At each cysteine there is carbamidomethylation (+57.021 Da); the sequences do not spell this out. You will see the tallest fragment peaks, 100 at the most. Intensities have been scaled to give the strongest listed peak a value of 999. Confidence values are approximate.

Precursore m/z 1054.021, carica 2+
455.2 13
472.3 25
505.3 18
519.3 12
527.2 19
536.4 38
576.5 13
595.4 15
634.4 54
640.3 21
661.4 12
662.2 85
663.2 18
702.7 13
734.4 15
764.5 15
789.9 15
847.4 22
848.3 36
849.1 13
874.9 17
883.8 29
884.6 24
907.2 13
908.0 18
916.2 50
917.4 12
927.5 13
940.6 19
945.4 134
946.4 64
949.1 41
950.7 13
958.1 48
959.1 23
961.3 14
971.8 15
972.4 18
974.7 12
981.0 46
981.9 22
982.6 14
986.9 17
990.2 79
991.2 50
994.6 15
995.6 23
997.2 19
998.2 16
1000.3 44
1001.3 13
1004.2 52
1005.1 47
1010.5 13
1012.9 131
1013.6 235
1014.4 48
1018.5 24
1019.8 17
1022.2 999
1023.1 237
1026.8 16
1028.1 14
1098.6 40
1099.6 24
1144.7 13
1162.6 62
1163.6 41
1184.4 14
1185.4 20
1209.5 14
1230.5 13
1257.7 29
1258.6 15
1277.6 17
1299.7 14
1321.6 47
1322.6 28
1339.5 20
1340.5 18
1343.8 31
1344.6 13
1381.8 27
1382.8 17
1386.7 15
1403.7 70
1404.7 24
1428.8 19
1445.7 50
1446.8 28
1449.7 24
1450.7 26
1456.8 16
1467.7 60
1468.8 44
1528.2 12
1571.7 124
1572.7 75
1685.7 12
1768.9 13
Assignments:
945.4 → b8
1571.7 → b14
662.2 → b5
1572.7 → b14 isotope
946.4 → b8 isotope
1162.6 → y10
1445.7 → y13
1163.6 → y10 isotope
536.4 → y4
1446.8 → y13 isotope
663.2 → b5 isotope
Assignment: LYAYEPADTALLLDNM[+15.9949]KK with a sodium ion in place of a proton (+21.982 Da) (unlocalised)
ID confidence: 0.90
Source protein: Anterior gradient protein 2 homolog (AGR2, O95994)
Location: 149-166
Protein's organism: Homo sapiens

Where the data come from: The biological source of the sample is Homo sapiens. The sample: strain: T47D; material: cell lysate pull-down eluate; medium: DMEM high glucose with 10% fetal bovine serum. Proteins were cut into peptides with trypsin. The spectra come from LTQ Orbitrap Velos, and fragmentation was by CID. Fragment m/z values are accurate only to about 0.5.